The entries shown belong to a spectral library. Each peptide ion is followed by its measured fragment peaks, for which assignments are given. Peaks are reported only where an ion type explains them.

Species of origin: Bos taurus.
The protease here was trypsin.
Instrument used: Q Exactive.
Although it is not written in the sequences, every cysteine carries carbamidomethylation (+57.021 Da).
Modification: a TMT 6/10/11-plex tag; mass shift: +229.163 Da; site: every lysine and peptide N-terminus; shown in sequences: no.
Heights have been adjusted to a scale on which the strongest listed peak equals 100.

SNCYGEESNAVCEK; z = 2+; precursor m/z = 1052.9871
(230.170, 100) <intact tag>
(289.207, 7) <a1>
(317.202, 15) <b1>
(376.275, 29) <y1>
(403.250, 5) <a2>
(431.244, 13) <b2>
(505.317, 12) <y2>
(563.281, 13) <a3>
(591.275, 16) <b3>
(665.349, 36) <y3>
(726.343, 11) <a4>
(754.338, 13) <b4>
(764.415, 10) <y4>
(811.362, 6) <b5>
(835.458, 9) <y5>
(912.411, 6) <a6>
(940.405, 17) <b6>
(949.495, 6) <y6>
(1036.529, 15) <y7>
(1041.447, 4) <a7>
(1043.987, 12) <precursor-H2O++>
(1044.479, 30) <precursor-NH3++>
(1069.442, 13) <b7>
(1156.482, 7) <b8>
(1165.575, 9) <y8>
(1242.531, 3) <a9>
(1270.522, 12) <b9>
(1313.554, 4) <a10>
(1341.559, 13) <b10>
(1351.637, 11) <y10>
(1440.632, 10) <b11>
(1514.707, 7) <y11>
(1600.647, 3) <b12>
(1729.697, 3) <b13>
Chance of being right: 0.99

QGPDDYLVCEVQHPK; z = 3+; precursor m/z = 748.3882
(101.071, 6) <Q immonium>
(102.055, 4) <E immonium>
(110.072, 54) <H immonium>
(133.043, 11) <C(cam) immonium>
(136.076, 31) <Y immonium>
(230.170, 44) <intact tag>
(235.119, 4) <internal-HP>
(262.086, 3) <internal-CE-CO>
(290.080, 10) <internal-CE>
(305.698, 7) <y3++>
(358.228, 8) <b1>
(376.276, 28) <y1>
(389.148, 8) <internal-VCE>
(415.249, 4) <b2>
(473.328, 100) <y2>
(592.373, 3) <y3-H2O>
(610.390, 9) <y3>
(627.330, 7) <b4>
(721.418, 6) <y4-NH3>
(738.451, 3) <y4>
(742.356, 31) <b5>
(837.513, 3) <y5>
(905.419, 28) <b6>
(990.508, 4) <a7>
(1018.504, 22) <b7>
(1117.572, 13) <b8>
(1126.586, 4) <y7>
(1406.655, 4) <b10>
Chance of being right: 0.99

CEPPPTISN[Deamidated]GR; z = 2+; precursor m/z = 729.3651
(112.087, 5) <R-NH3 immonium>
(157.107, 2) <y1-H2O>
(158.092, 9) <y1-NH3>
(175.119, 19) <y1>
(195.112, 2) <internal-PP>
(199.106, 3) <internal-PT>
(215.114, 7) <y2-NH3>
(230.170, 50) <intact tag>
(232.140, 100) <y2>
(329.154, 3) <y3-H2O>
(330.139, 4) <y3-NH3>
(347.167, 8) <y3>
(362.206, 14) <a1>
(390.200, 24) <b1>
(417.170, 3) <y4-NH3>
(434.201, 4) <y4>
(491.248, 22) <a2>
(519.243, 43) <b2>
(611.298, 4) <internal-PPTISN[Deamidated]>
(616.295, 14) <b3>
(720.363, 5) <precursor-H2O++>
(720.853, 3) <precursor-NH3++>
(825.401, 2) <y8-NH3>
(842.437, 7) <y8>
(921.476, 5) <y9-H2O>
(939.488, 34) <y9>
(1068.528, 2) <y10>
(1226.588, 8) <b9>
Chance of being right: 0.99

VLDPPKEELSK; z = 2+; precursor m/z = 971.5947
(230.170, 55) <intact tag>
(301.243, 13) <a1>
(329.238, 21) <b1>
(376.275, 8) <y1>
(414.328, 2) <a2>
(442.322, 10) <b2>
(463.308, 5) <y2>
(552.368, 2) <internal-PPK>
(557.349, 93) <b3>
(576.393, 5) <y3>
(596.374, 2) <y6++>
(636.396, 2) <b4-H2O>
(644.897, 10) <y7++>
(654.405, 2) <b4>
(681.412, 3) <internal-PPKE>
(684.416, 4) <y8-H2O++>
(693.424, 100) <y8++>
(705.437, 4) <y4>
(810.456, 5) <internal-PPKEE>
(834.477, 3) <y5>
(923.543, 4) <internal-PPKEEL>
(962.587, 2) <precursor-H2O++>
(1191.731, 3) <y6>
(1288.788, 6) <y7>
(1367.837, 2) <y8-H2O>
(1385.841, 49) <y8>
(1500.865, 1) <y9>
(1613.958, 2) <y10>
Chance of being right: 0.99

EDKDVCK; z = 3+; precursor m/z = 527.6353
(102.055, 5) <E immonium>
(133.043, 6) <C(cam) immonium>
(230.170, 100) <intact tag>
(331.218, 8) <a1>
(359.212, 6) <b1>
(376.276, 18) <y1>
(416.254, 4) <b3++>
(473.765, 30) <b4++>
(474.245, 9) <b2>
(521.963, 5) <precursor-NH3+++>
(536.306, 10) <y2>
(554.334, 13) <y5++>
(611.845, 8) <y6++>
(635.376, 13) <y3>
(750.399, 4) <y4>
Chance of being right: 0.99